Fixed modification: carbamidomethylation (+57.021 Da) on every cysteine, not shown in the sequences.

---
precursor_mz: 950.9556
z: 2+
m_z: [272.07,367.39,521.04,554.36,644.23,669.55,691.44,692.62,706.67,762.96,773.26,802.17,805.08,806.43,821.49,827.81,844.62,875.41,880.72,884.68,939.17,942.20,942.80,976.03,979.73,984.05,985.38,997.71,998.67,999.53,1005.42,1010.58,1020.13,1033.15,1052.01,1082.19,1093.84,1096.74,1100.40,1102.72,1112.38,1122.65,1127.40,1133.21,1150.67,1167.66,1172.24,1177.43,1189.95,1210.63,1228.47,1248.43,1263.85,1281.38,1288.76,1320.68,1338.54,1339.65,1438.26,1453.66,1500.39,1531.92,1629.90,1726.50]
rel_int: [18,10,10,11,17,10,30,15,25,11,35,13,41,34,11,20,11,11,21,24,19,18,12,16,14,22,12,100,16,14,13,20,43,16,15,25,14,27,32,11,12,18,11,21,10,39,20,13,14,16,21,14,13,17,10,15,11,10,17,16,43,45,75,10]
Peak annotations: 272.07: y2 +PR | 997.71: y9 | 1096.74: y10 +V | 1210.63: y11 +N | 521.04: b4 | 691.44: b6 +VA | 1100.40: b10 | 1629.90: b15 | 806.43: b8-H3PO4 | 1531.92: b15-H3PO4 | 805.08: y15^2+ or b7 | 942.20: precursor-H2O^2+ | 942.80: precursor-NH3^2+ | 692.62: b6 iso1 | 998.67: y9 iso1
ID: (pyro)-QT(ph)LDVANVPVDSVVEPR
Posterior probability: 0.99
Close rivals: none in contention
Molecular formula: C79H130N21O31P; Order not fixed by the main ion series: Q1-D4, V5-A6, P9-V10, D11-E15, P16-R17

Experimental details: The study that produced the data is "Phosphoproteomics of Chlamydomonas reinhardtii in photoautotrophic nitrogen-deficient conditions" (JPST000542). The sample: organism: Chlamydomonas reinhardtii; material: cells; genotype: wild type; medium: photoautotrophic, nitrogen-deficient, air with 5% CO2. Enzyme: trypsin. Data acquired on LTQ Orbitrap. Fragments were measured at unit resolution, so match them within 0.5 m/z.